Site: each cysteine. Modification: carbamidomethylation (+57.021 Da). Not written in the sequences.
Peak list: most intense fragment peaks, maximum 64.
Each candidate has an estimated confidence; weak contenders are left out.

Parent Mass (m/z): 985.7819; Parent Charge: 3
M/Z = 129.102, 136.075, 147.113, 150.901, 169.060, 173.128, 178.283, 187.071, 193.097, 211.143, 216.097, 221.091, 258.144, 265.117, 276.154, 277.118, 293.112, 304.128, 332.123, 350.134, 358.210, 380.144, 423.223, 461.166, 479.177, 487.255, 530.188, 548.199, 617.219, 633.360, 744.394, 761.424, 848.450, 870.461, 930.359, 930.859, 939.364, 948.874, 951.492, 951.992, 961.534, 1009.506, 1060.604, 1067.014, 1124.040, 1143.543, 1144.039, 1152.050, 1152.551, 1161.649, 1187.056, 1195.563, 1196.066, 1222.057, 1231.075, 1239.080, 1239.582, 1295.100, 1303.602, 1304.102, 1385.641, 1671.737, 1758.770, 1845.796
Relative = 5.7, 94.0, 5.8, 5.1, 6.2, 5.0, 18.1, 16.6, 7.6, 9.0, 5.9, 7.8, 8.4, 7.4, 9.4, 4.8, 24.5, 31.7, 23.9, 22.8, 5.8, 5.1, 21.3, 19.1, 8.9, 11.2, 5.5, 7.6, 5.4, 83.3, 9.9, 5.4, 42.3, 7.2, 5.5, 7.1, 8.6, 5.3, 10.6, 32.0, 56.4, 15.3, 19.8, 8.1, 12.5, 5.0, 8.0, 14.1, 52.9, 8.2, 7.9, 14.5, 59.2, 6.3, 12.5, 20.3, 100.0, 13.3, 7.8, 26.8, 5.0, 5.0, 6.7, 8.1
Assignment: EGYESSGNDDYRGSYNTVLSQPLFEK (near certain)
Modifications: none
Molecular formula: C128H187N33O48
Monoisotopic mass: 2954.3206 Da
Error: +1.1 ppm
Matched intensity: 60%
Backbone bonds with an ion: 15 of 25
From protein: Protein FAM171A1 (FAM171A1, Q5VUB5)
Observed mass: 2954.324 Da
Order not fixed by the main ion series: E1-G2, G7-D10, Y11-N16, P22-L23
Fragment annotation: 129.102: y1-H2O+, 136.075: Y immonium, 147.113: y1+, 169.060: b2-H2O+, 187.071: b2+, 193.097: internal-GY-CO, 211.143: internal-PL, 216.097: internal-NT, 221.091: internal-GY, 258.144: y2-H2O+, 265.117: internal-YE-CO, 276.154: y2+, 277.118: internal-FE, 293.112: internal-YE, 332.123: b3-H2O+, 350.134: b3+, 358.210: internal-PLF, 380.144: internal-YES, 423.223: y3+, 461.166: b4-H2O+, 479.177: b4+, 487.255: internal-PLFE, 548.199: b5-H2O+, 633.360: y5+, 744.394: y6-NH3+, 761.424: y6+, 848.450: y7+, 939.364: b17-H2O++, 951.492: y16++, 961.534: y8+, 1060.604: y9+, 1143.543: y20-NH3++, 1144.039: y20-NH3++ M+1, 1152.050: y20++, 1161.649: y10+, 1187.056: y21-NH3++, 1195.563: y21++, 1239.080: y22++, 1295.100: y23-NH3++, 1303.602: y23++

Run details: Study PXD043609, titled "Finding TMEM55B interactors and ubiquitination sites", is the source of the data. The sample was prepared from Homo sapiens. The sample: strain: U2OS; material: cells; genotype: overexpression of TMEM55B-GFP; extract: GFP immunoprecipitation, gel bands. Cleaved with trypsin. Mass spectrometer Orbitrap Fusion Lumos, fragmentation HCD.